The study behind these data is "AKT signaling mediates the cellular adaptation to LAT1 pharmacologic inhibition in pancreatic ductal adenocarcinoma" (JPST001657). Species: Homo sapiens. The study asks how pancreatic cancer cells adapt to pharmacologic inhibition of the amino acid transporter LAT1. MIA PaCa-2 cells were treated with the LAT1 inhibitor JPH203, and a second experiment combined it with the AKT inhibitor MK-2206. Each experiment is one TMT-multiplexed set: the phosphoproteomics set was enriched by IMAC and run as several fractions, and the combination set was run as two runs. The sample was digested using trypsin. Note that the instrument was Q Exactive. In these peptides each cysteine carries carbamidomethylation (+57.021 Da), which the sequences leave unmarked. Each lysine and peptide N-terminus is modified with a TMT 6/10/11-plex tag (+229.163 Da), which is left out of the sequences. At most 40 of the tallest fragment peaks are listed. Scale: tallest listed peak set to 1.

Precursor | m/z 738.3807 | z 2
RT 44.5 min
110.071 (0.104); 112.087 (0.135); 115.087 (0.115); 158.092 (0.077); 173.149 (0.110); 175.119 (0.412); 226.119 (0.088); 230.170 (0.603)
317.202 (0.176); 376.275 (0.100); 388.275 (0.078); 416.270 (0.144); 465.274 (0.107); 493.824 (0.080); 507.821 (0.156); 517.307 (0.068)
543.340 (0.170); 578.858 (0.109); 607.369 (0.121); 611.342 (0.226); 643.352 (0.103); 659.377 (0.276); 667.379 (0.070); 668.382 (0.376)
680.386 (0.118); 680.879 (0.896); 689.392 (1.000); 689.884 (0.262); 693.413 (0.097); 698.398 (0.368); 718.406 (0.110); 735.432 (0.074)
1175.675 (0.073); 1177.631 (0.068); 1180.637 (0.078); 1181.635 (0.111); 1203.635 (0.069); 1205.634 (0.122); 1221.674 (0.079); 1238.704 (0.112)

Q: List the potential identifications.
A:
  SVYRGS[Phospho]LTQR (0.95)

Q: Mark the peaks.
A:
* 112.09 = R-NH3 immonium
* 158.09 = y(1)-NH3
* 175.12 = y(1)
* 230.17 = whole tag
* 317.20 = b(1)
* 388.28 = a(2)
* 416.27 = b(2)
* 517.31 = y(4)
* 643.35 = y(6)-H3PO4
* 689.39 = precursor-H3PO4²⁺
* 718.41 = b(4)-NH3
* 735.43 = b(4)

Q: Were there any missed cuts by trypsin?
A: The enzyme failed to cut after R4, giving a count of 1.

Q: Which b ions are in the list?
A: b1, b2 and b4.

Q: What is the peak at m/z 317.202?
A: The m/z 317.202 peak is b(1), meaning the first residue (S), charge 1+.

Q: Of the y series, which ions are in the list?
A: y1 and y4.